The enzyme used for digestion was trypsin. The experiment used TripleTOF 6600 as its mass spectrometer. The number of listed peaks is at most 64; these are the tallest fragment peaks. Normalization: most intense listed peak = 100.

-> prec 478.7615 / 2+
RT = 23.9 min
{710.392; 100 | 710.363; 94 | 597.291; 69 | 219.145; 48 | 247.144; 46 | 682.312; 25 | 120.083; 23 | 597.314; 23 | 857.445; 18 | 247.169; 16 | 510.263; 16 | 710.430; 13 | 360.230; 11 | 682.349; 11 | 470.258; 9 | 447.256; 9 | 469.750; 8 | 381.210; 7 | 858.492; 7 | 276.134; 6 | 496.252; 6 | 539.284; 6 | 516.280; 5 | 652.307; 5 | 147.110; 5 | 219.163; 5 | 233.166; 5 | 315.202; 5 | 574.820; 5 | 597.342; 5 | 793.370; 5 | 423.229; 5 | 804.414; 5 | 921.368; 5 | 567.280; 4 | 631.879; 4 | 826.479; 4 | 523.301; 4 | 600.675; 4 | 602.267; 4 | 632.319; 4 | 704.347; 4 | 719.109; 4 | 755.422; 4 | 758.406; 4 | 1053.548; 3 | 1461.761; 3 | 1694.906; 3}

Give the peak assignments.
* 423.229 = y3
* 510.263 = y4
* 597.291 = y5
* 710.392 = y6
* 857.445 = y7
* 247.144 = b2
* 360.230 = b3
* 447.256 = b4
* 516.280 = b5-18
* 219.145 = a2
* 469.750 = parent-18^2
* 470.258 = parent-17^2
* 120.083 = imm. F

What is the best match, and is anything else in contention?
1. VFISSTFR: near certain, 99%

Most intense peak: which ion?
The peak at m/z 710.392 is the ion y6, which here means the last 6 residues (ISSTFR), charge 1+.

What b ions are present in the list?
b2, b3 and b4.